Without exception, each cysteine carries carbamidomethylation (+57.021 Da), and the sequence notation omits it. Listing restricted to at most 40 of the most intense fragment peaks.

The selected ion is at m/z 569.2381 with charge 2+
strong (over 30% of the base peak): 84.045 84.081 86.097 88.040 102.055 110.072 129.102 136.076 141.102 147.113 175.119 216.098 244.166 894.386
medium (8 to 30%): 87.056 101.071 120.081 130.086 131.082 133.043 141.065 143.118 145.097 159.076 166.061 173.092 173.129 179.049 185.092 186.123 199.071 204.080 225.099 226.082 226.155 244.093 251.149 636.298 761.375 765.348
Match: NEEENDYPK (near certain)
Modifications: none | Elemental formula: C47H68N12O21 | Precursor error: -0.5 ppm | Explained intensity: 57% | Bond coverage: 5 of 8 | Protein match: Mndal (D0QMC6) | Position in protein: 21-29 | Organism: Mus musculus | Order taken from the database: N1-E2, N5-Y7
Annotation: 84.045 -> imm E-H2O; 84.081 -> imm K-NH3; 87.056 -> a1; 88.040 -> imm D; 102.055 -> imm E; 129.102 -> y1-H2O; 130.086 -> y1-NH3; 136.076 -> imm Y; 147.113 -> y1; 216.098 -> a2; 226.082 -> b2-H2O; 226.155 -> y2-H2O; 244.093 -> b2; 244.166 -> y2; 636.298 -> y5; 765.348 -> y6; 894.386 -> y7

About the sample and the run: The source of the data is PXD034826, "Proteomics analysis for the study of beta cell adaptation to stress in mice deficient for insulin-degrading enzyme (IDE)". The material is from Mus musculus. Recorded for this sample: strain: NOD; material: pancreatic islets. Digest: trypsin. Acquired on timsTOF. Processing: isotope clusters collapsed and converted to charge 1; other peaks left as measured.